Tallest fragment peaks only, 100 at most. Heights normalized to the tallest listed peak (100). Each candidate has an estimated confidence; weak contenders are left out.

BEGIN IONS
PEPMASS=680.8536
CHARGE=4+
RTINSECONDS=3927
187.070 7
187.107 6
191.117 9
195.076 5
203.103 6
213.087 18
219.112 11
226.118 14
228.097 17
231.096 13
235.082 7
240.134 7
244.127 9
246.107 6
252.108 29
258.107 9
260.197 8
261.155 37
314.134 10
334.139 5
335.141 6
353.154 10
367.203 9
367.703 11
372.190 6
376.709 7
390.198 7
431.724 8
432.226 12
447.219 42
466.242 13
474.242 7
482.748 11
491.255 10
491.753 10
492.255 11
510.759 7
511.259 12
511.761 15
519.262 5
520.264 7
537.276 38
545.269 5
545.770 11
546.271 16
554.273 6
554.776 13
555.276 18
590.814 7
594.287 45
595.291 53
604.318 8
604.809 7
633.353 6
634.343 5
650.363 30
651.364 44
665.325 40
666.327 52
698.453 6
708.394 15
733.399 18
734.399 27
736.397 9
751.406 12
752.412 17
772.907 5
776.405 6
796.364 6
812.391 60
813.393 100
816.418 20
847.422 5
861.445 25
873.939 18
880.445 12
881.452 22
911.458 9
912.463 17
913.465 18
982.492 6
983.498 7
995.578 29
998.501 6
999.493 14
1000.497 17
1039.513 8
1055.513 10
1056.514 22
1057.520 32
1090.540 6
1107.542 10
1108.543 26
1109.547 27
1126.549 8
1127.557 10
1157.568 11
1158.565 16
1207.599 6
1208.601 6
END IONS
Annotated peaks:
| m/z | ion |
|---|---|
| 260.197 | y2 +LK |
| 698.453 | y6 |
| 995.578 | y9 +PEA |
| 708.394 | y12²⁺ +YEK |
| 772.907 | y13²⁺ +E |
| 816.418 | y14²⁺ +S |
| 873.939 | y15²⁺ +D |
| 258.107 | b3 +AGE |
| 861.445 | b9 |
| 1000.497 | y18-H2O²⁺ |
| 1158.565 | b12-H2O |
Sequences that fit:
1. AGEIKGFTGIDSEYEKPEAPELVLK [0.90]
Formula: C123H194N28O41
Calculated monoisotopic mass: 2719.3956 Da
Mass error: -3.8 ppm
Share of listed intensity explained: 11%
Cleavages seen: 9 of 24
Organism: Homo sapiens
Further peaks fit a co-eluting peptide: NHTLALTETGSVFAFGENK, charge 3, m/z 679.34; its peaks: b2 252.108, y2 261.155, b3 353.154, y3 390.198, y4 447.219, b4 466.242, b5 537.276, y5 594.287, b6 650.363, y6 665.325, b7 751.406, y7 812.391, b8 880.445, y8 911.458, y10 1055.513

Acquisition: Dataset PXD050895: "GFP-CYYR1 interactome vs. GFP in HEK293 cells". The origin of the sample is Homo sapiens. The sample: strain: HEK293; material: cell lysate; extract: GFP-Trap affinity pull-down. Protease for the digest: trypsin. Acquisition: HCD on Q Exactive HF-X.